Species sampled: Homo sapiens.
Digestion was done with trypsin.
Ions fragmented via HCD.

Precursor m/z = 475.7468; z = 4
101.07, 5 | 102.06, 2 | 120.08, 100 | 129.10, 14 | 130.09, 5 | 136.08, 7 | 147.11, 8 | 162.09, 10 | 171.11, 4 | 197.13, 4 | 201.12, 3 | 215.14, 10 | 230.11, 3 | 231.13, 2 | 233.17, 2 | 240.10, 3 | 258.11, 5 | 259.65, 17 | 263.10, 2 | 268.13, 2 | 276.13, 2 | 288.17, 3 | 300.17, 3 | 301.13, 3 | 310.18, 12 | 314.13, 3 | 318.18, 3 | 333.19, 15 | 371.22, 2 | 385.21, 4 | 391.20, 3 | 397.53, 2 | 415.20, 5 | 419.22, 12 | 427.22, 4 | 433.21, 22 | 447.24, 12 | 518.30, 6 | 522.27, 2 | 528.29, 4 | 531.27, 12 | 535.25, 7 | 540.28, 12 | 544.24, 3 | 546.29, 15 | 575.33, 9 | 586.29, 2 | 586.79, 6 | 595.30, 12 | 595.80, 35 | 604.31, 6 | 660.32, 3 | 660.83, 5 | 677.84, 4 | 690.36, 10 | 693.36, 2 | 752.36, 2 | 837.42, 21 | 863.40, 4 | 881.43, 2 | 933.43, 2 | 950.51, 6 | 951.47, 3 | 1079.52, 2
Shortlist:
- [+42.0106]-FKDIFQEIFDKHYK (prob. 99%)
Mods: acetylation on the N-terminus; Protein: Isocitrate dehydrogenase [NADP], mitochondrial (IDH2, P48735); Residues: 262-275; Precursor neutral mass: 1898.958 Da; Order not fixed by the main ion series: F1-K2
Peak labels:
101.07, 5 imm Q | 102.06, 2 imm E | 120.08, 100 imm F | 129.10, 14 y1-H2O | 130.09, 5 y1-NH3 | 136.08, 7 imm Y | 147.11, 8 y1 | 162.09, 10 a1 | 171.11, 4 unknown | 197.13, 4 unknown | 201.12, 3 unknown | 215.14, 10 unknown | 230.11, 3 internal-QE-CO | 231.13, 2 unknown | 233.17, 2 unknown | 240.10, 3 internal-QE-H2O | 258.11, 5 internal-QE | 259.65, 17 unknown | 263.10, 2 internal-FD | 268.13, 2 unknown | 276.13, 2 internal-FQ | 288.17, 3 y4++ | 300.17, 3 b2-H2O | 301.13, 3 internal-HY | 310.18, 12 y2 | 314.13, 3 unknown | 318.18, 3 b2 | 333.19, 15 unknown | 371.22, 2 unknown | 385.21, 4 unknown | 391.20, 3 internal-FDK | 397.53, 2 unknown | 415.20, 5 b3-H2O | 419.22, 12 y6++ | 427.22, 4 unknown | 433.21, 22 b3 | 447.24, 12 y3 | 518.30, 6 a4 | 522.27, 2 unknown | 528.29, 4 b4-H2O | 531.27, 12 y8-H2O++ | 535.25, 7 unknown | 540.28, 12 y8++ | 544.24, 3 unknown | 546.29, 15 b4 | 575.33, 9 y4 | 586.29, 2 unknown | 586.79, 6 unknown | 595.30, 12 y9-H2O++ | 595.80, 35 y9-NH3++ | 604.31, 6 y9++ | 660.32, 3 unknown | 660.83, 5 unknown | 677.84, 4 y10++ | 690.36, 10 y5 | 693.36, 2 b5 | 752.36, 2 unknown | 837.42, 21 y6 | 863.40, 4 unknown | 881.43, 2 unknown | 933.43, 2 b7-NH3 | 950.51, 6 y7 | 951.47, 3 unknown | 1079.52, 2 unknown